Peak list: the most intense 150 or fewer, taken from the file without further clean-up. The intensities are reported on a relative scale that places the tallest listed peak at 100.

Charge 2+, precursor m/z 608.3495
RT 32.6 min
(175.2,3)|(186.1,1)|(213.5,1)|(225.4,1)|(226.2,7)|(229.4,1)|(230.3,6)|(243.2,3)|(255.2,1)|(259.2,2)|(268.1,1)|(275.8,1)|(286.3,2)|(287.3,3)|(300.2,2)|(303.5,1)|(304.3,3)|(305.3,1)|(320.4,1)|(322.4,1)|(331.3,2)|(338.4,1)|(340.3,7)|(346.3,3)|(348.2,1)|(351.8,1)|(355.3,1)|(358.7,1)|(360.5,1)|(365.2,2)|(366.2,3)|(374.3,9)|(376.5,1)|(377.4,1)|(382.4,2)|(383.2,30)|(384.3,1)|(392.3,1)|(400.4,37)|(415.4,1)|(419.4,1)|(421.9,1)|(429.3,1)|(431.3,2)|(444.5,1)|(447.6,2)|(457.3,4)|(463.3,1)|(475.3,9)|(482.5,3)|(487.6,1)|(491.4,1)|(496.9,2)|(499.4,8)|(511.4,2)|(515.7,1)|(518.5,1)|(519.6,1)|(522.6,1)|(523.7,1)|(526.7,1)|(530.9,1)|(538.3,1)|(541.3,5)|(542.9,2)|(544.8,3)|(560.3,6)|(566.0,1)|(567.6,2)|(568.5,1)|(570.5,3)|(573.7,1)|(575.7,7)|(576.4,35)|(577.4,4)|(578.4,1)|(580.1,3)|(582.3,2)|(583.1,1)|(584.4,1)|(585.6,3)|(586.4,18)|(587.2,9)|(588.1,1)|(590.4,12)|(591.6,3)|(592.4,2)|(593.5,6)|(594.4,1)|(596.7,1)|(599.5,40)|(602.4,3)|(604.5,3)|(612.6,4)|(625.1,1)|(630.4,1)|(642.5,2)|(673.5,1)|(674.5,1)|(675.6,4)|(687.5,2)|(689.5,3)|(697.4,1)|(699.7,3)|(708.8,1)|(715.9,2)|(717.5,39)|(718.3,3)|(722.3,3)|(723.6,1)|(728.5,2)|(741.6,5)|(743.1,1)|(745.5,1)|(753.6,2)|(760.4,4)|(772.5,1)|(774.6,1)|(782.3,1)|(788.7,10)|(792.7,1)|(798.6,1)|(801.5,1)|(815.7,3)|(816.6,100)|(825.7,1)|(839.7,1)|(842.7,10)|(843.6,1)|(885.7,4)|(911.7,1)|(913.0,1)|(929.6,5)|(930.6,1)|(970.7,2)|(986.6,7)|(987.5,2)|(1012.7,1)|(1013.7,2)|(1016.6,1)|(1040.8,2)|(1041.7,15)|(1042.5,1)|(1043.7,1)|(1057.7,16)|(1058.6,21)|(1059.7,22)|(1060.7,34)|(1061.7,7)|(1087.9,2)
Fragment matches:
y1: 175.2
y4: 400.4
y5: 499.4
y6: 612.6
y7: 741.6
y8: 842.7
y9: 929.6
b1: 287.3
b2: 374.3
b3: 475.3
b4: 604.5
b5: 717.5
b6: 816.6
b8: 970.7
b9: 1041.7
y4-17: 383.2
b3-18: 457.3
b4-18: 586.4
a2: 346.3
a4: 576.4
a6: 788.7
a7: 885.7
precursor-18^2+: 599.5
y4-17 M+1: 384.3
b4-18 M+1: 587.2
y8 M+1: 843.6
y9 M+1: 930.6
b9 M+1: 1042.5
Sequences that fit:
- [+229.1629]-GSTELVPGAR 99%
Precursor error: +1.9 ppm
Explained intensity: 55%
Species: Mus musculus
Stretches of unproven order: P7-G8

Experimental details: The sample analysed here came from Mus musculus. Conditions of this sample: strain: Diversity Outbred; material: heart; mixed in run: 10 mice of ages 6, 12 and 18 months, both sexes. The peptides come from proteins digested with trypsin. Instrument used: Orbitrap Fusion. Fragmentation used: CID. Fragment m/z values are accurate only to about 0.5.